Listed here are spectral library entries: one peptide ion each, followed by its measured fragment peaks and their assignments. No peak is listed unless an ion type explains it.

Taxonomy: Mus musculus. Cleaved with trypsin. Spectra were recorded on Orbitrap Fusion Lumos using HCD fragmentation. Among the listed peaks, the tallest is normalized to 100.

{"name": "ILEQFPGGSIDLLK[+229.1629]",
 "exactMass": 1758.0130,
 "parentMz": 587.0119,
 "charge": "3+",
 "mz_values": [120.081,155.081,173.128,199.181,201.123,212.103,227.175,229.118,230.170,240.098,243.134,258.109,276.135,299.135,356.218,371.193,376.276,387.167,405.177,412.219,484.277,489.360,518.261,527.246,602.444,603.350,631.345,717.471,830.555,911.461,929.472,1031.628],
 "intensity_values": [5,3,3,16,12,8,12,6,12,8,4,8,4,9,4,9,100,4,4,3,6,88,7,31,27,4,12,41,3,4,4,3],
 "label": ["Imm-F","int. PG","int. SI-CO","a2+","int. SI","int. PGG","b2+","int. ID","cleaved tag","int. EQ-H2O","int. LE","int. EQ","int. QF","int. PGGS","b3+","int. LEQ","y1+","int. EQF-H2O","int. EQF","int. PGGSI","b4+","y2+","int. LEQF","int. PGGSID","y3+","a5+","b5+","y4+","y5+","b9-H2O+","b9+","y8+"]}
Estimated confidence: near certain

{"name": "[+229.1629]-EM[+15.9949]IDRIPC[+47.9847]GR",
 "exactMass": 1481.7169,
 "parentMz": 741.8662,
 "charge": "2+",
 "mz_values": [175.119,230.170,232.140,331.218,359.213,383.134,445.734,480.187,670.360,709.866,734.356,749.372,826.462,873.432,890.458,939.545,977.481,986.515,1060.519],
 "intensity_values": [13,12,41,9,7,16,14,31,13,100,7,15,9,5,4,8,4,5,9],
 "label": ["y1+","cleaved tag","y2+","a1+","b1+","y3+","b5++","y4+","b4-CH4SO+","p-CH4SO++","b4+","y6+","b5-CH4SO+","b5-NH3+","b5+","b6-CH4SO+","y8+","b6-NH3+","y9-CH4SO+"]}
Estimated confidence: very likely

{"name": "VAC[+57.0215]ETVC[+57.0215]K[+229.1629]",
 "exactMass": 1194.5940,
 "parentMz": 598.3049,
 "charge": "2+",
 "mz_values": [133.043,143.118,171.113,204.080,230.170,232.075,262.085,290.080,303.148,331.143,361.117,373.117,376.276,391.128,536.306,543.223,635.375,736.422,847.454,865.465,1025.495,1096.531],
 "intensity_values": [24,7,7,2,11,10,10,14,2,10,4,17,27,11,100,4,40,59,11,28,9,2],
 "label": ["Imm-C(cam)","a2+","b2+","int. AC[+57.0215]-CO","cleaved tag","int. AC[+57.0215]","int. C[+57.0215]E-CO","int. C[+57.0215]E","a3+","b3+","int. AC[+57.0215]E","int. C[+57.0215]ET-H2O","y1+","int. C[+57.0215]ET","y2+","b5-H2O+","y3+","y4+","y5-H2O+","y5+","y6+","y7+"]}
Estimated confidence: near certain

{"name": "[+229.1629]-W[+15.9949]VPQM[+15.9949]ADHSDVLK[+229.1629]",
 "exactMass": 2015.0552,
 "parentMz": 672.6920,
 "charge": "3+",
 "mz_values": [225.098,226.119,230.170,376.276,432.245,489.360,503.319,531.313,588.429,651.360,703.456,714.826,756.425,790.488,927.544,1025.526,1042.574],
 "intensity_values": [13,14,100,79,42,61,14,71,38,11,49,9,28,77,23,39,12],
 "label": ["int. HS","int. PQ","cleaved tag","y1+","b1+","y2+","a2+","b2+","y3+","p-CH4SO+++","y4+","b10++","b4+","y5+","y6+","b7-CH4SO+","y7+"]}
Estimated confidence: very likely

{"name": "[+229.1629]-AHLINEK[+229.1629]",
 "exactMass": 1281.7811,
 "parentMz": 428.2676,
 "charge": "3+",
 "mz_values": [219.637,230.170,273.213,276.179,301.208,376.276,410.272,438.266,487.308,505.319,523.356,551.351,602.335,619.361,715.419,732.445],
 "intensity_values": [9,23,8,1,33,19,22,100,4,11,7,18,6,29,1,5],
 "label": ["b2++","cleaved tag","a1+","b3++","b1+","y1+","a2+","b2+","y2-H2O+","y2+","a3+","b3+","y3-NH3+","y3+","y4-NH3+","y4+"]}
Estimated confidence: near certain